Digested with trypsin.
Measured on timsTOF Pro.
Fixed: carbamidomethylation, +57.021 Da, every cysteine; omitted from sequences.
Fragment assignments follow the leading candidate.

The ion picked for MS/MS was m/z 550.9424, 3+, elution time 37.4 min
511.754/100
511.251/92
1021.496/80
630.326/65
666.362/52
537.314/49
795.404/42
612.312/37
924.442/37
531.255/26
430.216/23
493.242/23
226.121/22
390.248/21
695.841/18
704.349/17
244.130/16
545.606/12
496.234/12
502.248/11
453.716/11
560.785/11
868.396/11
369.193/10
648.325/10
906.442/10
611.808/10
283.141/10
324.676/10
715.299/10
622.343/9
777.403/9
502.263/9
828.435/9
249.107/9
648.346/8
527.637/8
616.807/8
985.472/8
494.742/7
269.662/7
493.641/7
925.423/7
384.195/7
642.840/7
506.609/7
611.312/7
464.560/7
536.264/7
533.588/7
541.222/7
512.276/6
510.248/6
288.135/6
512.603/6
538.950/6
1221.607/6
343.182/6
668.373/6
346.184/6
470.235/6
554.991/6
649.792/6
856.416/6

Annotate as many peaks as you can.
y3 +SKR at 390.248 | y4 +F at 537.314 | y5 +E at 666.362 | y6 +E at 795.404 | y7 +E at 924.442 | y8 +P at 1021.496 | y8(2+) at 511.251 | y10 +SI at 1221.607 | y10(2+) at 611.312 | y11(2+) +W at 704.349 | y12(3+) +K at 512.603 | b2 +DK at 244.130 | b3 +W at 430.216 | b5 +SI at 630.326 | b7 +PE at 856.416 | b8 +E at 985.472 | b8(2+) at 493.242 | y5-H2O at 648.346 | y5-H2O(2+) at 324.676 | y6-H2O at 777.403 | y7-H2O at 906.442 | y7-H2O(2+) at 453.716 | y8-H2O(2+) at 502.248 | y11-NH3(2+) at 695.841 | b2-H2O at 226.121 | b5-H2O at 612.312 | y8(2+) iso1 at 511.754 | y10(2+) iso1 at 611.808

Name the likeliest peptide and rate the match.
1. DKWSIPEEEFSKR: 0.99